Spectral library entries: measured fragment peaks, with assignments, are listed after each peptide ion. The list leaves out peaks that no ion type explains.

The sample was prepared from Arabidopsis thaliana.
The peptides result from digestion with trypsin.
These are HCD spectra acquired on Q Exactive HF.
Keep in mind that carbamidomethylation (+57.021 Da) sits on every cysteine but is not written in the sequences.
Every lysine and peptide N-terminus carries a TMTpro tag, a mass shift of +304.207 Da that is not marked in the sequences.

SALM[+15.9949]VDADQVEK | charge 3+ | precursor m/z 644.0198
451.320 / 1.00 y1
576.368 / 0.91 b3
580.363 / 0.65 y2
723.403 / 0.47 b4
305.215 / 0.34 tag ion
463.284 / 0.32 b2
679.432 / 0.21 y3
102.055 / 0.16 imm. E
790.463 / 0.14 y4-NH3
562.353 / 0.12 y2-H2O
659.406 / 0.11 b4-CH4SO
392.247 / 0.11 b1
Probability correct: 99%